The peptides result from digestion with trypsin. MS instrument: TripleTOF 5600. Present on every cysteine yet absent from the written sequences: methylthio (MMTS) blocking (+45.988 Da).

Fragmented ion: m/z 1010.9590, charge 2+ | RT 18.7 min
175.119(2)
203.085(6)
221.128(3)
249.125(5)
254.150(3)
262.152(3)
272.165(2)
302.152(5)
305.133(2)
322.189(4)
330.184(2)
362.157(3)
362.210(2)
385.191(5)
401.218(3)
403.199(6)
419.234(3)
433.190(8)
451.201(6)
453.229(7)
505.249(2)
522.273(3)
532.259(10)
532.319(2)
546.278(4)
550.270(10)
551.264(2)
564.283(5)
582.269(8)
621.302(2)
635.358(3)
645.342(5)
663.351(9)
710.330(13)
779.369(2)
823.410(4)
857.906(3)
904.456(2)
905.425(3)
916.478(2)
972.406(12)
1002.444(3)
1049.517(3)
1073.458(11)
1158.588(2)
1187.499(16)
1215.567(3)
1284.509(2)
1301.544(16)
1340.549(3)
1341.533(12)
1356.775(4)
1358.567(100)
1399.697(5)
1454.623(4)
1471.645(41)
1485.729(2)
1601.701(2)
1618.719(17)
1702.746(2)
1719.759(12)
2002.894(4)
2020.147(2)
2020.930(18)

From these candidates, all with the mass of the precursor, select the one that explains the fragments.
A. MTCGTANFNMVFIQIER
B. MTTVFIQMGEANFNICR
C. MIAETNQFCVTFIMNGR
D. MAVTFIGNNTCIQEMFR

Which one? D, MAVTFIGNNTCIQEMFR. b and y ions matched in the spectrum: 1 for A, 1 for B, 1 for C and 20 for D.

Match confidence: almost certain, 99%
Annotation: 175.119 = y1, 203.085 = b2, 221.128 = TF-CO internal, 249.125 = TF internal, 302.152 = b3, 322.189 = y2, 362.210 = TFI internal, 385.191 = b4-H2O, 403.199 = b4, 453.229 = y3, 522.273 = a5, 532.259 = b5-H2O, 550.270 = b5, 582.269 = y4, 635.358 = a6, 645.342 = b6-H2O, 663.351 = b6, 710.330 = y5, 823.410 = y6, 972.406 = y7, 1002.444 = prec-NH3++, 1049.517 = b10, 1073.458 = y8, 1187.499 = y9, 1284.509 = y10-NH3, 1301.544 = y10, 1340.549 = y11-H2O, 1341.533 = y11-NH3, 1358.567 = y11, 1454.623 = y12-NH3, 1471.645 = y12, 1601.701 = y13-NH3, 1618.719 = y13, 1702.746 = y14-NH3, 1719.759 = y14